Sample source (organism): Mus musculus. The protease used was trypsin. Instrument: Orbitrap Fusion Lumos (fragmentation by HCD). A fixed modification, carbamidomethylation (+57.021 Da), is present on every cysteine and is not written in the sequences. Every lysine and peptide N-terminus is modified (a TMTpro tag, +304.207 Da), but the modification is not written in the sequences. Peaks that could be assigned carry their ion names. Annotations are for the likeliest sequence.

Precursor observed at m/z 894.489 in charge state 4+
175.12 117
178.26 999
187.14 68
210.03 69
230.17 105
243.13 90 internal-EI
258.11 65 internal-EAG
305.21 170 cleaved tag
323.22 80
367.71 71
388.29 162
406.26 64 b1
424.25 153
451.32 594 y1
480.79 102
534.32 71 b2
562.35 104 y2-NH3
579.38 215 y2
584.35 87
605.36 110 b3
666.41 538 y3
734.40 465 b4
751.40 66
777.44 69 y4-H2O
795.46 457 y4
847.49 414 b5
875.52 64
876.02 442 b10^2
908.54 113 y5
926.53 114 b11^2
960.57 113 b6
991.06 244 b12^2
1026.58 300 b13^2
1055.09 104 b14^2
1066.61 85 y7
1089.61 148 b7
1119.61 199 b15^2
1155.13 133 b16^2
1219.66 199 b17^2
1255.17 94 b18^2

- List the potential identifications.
  - TQAEILETQKTEAGEAEAGTLESQK (almost certain)

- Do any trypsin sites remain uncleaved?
  1, located after K10.

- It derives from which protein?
  EH domain binding protein 1-like 1 (Ehbp1l1, E9QP49), residues 685 to 709.

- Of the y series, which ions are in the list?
  y1, y2, y3, y4, y5 and y7.